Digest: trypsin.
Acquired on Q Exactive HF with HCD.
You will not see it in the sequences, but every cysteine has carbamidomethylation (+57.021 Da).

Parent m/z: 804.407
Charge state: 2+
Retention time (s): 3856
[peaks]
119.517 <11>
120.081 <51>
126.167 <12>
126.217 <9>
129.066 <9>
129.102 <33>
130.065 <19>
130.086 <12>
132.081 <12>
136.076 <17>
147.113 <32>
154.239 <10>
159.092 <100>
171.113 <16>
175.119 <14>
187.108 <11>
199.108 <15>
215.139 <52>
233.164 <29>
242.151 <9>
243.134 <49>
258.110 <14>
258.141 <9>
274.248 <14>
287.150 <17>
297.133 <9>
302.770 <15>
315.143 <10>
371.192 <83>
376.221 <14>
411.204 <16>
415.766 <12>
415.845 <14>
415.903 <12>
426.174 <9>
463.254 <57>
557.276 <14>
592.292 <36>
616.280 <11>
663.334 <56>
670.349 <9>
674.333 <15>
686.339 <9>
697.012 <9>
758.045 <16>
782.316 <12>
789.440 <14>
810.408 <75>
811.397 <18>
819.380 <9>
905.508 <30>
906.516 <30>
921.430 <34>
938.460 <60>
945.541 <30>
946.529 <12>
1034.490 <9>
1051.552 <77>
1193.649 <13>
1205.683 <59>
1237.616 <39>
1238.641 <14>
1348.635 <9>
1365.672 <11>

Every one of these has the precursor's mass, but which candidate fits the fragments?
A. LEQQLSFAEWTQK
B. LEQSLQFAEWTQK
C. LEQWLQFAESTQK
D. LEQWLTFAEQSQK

The answer is C.

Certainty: confident
Fragment matches: 159.092: immonium W; 371.192: b3; 1051.552: y9; 810.408: y7; 938.460: y8; 463.254: y4; 663.334: y6; 215.139: a2; 120.081: immonium F; 243.134: b2; 1237.616: y10; 592.292: y5; 921.430: y8-NH3; 129.102: y1-H2O; 147.113: y1; 287.150: int. QW-CO; 674.333: y11-H2O 2+; 258.110: int. EQ; 376.221: y3; 557.276: b4; 130.086: y1-NH3; 1365.672: y11; 315.143: int. QW; 258.141: y2-NH3; 242.151: int. LQ; 670.349: b5; 1348.635: y11-NH3